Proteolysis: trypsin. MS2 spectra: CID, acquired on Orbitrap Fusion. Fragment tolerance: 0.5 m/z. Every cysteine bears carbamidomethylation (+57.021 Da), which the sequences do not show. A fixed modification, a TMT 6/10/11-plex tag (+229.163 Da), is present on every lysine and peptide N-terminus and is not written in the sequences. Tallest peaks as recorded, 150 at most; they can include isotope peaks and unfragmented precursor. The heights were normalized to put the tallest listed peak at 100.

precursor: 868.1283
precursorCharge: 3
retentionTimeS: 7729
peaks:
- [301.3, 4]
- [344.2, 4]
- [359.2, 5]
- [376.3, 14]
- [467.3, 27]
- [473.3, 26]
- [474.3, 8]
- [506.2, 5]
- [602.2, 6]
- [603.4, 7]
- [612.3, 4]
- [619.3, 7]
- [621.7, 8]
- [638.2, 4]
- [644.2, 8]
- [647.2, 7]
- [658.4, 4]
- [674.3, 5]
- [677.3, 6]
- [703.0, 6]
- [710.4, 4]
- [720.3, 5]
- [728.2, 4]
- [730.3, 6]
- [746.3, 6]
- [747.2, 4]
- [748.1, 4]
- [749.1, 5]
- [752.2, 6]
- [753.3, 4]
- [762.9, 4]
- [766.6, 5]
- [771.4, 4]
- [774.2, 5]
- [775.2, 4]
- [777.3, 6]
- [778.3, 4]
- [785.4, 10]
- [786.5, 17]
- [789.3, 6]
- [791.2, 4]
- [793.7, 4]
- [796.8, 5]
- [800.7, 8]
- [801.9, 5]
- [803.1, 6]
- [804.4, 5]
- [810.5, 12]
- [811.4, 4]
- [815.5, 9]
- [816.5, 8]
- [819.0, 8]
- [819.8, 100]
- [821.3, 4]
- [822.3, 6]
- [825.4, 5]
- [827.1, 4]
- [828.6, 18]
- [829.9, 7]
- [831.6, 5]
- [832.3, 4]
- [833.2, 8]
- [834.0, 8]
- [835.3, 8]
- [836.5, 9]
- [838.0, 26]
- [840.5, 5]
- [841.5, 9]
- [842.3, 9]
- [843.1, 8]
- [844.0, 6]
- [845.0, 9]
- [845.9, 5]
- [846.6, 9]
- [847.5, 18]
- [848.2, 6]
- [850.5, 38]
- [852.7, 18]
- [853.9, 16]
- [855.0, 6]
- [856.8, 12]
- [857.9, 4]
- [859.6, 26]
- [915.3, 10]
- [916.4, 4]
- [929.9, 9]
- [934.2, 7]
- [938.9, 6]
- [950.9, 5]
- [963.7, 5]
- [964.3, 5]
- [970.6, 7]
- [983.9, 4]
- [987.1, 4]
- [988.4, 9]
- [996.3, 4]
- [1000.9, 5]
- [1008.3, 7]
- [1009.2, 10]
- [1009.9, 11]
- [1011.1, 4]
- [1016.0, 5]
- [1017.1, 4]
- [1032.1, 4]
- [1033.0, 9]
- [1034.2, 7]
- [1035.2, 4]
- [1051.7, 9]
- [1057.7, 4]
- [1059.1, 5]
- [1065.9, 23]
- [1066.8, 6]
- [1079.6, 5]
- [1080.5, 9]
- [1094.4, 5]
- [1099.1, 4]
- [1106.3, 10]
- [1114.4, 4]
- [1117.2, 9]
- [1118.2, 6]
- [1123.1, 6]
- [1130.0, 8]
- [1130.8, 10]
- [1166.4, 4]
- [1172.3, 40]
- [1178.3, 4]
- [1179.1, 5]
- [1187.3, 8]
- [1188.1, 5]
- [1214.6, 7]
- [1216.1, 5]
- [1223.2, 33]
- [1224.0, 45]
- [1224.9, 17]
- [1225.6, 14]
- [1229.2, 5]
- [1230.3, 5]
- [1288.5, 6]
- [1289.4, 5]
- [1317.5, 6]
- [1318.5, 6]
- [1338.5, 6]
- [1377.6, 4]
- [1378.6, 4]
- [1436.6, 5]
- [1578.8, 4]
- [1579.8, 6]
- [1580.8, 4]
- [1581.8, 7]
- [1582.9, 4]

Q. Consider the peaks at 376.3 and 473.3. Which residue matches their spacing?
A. Gap 97.0: proline (P), residue mass 97.1.

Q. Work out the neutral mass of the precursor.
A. With 1.00728 as the proton mass, (m/z − 1.00728) × 3 = 2601.363 Da.

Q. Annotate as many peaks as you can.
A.
376.3  y1
473.3  y2
859.6  y5
785.4  y11++
915.3  y13++
344.2  b1
1009.2  b16++
1065.9  b17++
841.5  y5-H2O

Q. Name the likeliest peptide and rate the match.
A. NTGSNACVPRPCSLLCLPK
Confidence: 99%
Alternative assignments: -